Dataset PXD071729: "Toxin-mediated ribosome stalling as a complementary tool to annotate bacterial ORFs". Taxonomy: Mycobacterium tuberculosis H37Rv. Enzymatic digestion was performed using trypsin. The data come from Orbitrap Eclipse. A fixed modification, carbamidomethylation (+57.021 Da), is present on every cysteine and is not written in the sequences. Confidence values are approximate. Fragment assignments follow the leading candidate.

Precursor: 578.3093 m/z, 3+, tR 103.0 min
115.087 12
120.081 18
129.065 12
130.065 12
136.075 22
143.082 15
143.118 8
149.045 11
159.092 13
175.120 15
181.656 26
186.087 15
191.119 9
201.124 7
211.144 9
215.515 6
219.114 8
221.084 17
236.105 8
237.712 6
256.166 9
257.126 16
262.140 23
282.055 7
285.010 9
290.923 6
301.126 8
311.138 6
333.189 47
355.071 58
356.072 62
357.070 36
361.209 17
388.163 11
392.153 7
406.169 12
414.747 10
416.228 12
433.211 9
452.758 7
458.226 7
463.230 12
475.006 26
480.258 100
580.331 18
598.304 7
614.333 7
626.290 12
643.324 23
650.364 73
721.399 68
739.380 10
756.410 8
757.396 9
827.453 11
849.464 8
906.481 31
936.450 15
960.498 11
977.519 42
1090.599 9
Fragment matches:
175.12,y(1) +R
333.19,y(3) +GT
480.26,y(4) +F
650.36,y(6) +AV
721.40,y(7) +A
361.21,y(7)^2
849.46,y(8) +Q
906.48,y(9) +G
977.52,y(10) +A
1090.60,y(11) +I
739.38,y(14)^2 +SNW
143.08,b(2) +AA
256.17,b(3) +L
643.32,b(6) +SNW
756.41,b(7) +I
827.45,b(8) +A
463.23,y(4)-NH3
416.23,y(8)-H2O^2
960.50,y(10)-NH3
626.29,b(6)-NH3
115.09,a(2)
129.07,internal AG
186.09,internal GQ
201.12,internal LS
257.13,internal AGQ
388.16,internal SNW
120.08,imm. F
159.09,imm. W
Proposed peptide: AALSNWIAGQAAVFGTR (very strong, 99%)
PTMs: none
Molecular formula: C78H121N23O22
Calculated mass: 1731.9057 Da
Explained intensity: 57%
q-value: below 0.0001
From protein: Putative oxidoreductase Rv1856c (Rv1856c, P9WGQ1)
Organism: Mycobacterium tuberculosis
Neutral mass: 1731.906 Da
Stretches of unproven order: S4-W6, A12-V13, G15-T16